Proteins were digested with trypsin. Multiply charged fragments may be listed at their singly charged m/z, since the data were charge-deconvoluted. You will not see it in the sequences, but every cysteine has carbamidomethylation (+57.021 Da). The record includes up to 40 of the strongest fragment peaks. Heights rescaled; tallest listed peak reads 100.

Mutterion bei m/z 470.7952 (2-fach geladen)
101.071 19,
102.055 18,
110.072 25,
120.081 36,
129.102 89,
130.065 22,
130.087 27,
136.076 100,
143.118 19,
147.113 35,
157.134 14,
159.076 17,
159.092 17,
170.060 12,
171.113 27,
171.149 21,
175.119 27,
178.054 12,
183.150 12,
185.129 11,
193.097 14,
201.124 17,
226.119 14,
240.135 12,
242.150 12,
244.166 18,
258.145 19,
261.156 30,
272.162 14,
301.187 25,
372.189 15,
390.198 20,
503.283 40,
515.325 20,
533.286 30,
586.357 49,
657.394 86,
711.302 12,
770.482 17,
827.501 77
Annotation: y1 +K 147.113; y2 +P 244.166; y3 +G 301.187; y6 +ATL 586.357; y7 +A 657.394; y8 +L 770.482; y9 +G 827.501; b2 +LG 171.113; y1-H2O 129.102; y1-NH3 130.087; a2 143.118; int. GLA 242.150; int. TLG 272.162
Putative IDs:
1. LGLAATLGPK - 0.99
Chemical formula: C43H77N11O12 | Theoretical neutral mass: 939.5753 Da | Error: +0.6 ppm | Intensity explained: 45% | Bonds covered: 7 of 9 | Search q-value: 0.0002 | Order taken from the database: A5-L7